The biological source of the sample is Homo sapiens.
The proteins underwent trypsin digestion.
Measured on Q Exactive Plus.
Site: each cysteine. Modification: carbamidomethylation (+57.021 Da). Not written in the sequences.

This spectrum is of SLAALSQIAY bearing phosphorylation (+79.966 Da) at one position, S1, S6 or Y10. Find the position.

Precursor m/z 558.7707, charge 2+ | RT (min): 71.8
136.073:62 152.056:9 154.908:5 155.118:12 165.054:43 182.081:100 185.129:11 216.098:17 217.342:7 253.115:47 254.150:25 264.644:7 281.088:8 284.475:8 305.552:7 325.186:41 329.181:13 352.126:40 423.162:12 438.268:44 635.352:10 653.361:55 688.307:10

The modification is located at S1, i.e. S[+79.9663]LAALSQIAY. What is seen for b2+ at 281.088, b3+ at 352.126 and b4+ at 423.162 fits S1 and does not fit S6. Supporting ion data: y1+ at 182.081, y2+ at 253.115 and b3+ at 352.126. Fit: S1, not Y10.

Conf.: 0.99
Ions assigned: 182.081 y1+, 253.115 y2+, 281.088 b2+, 352.126 b3+, 423.162 b4+, 254.150 b3-H3PO4+, 325.186 b4-H3PO4+, 438.268 b5-H3PO4+, 653.361 b7-H3PO4+, 185.129 LA internal, 216.098 SQ internal, 329.181 LSQ internal, 136.073 imm(Y)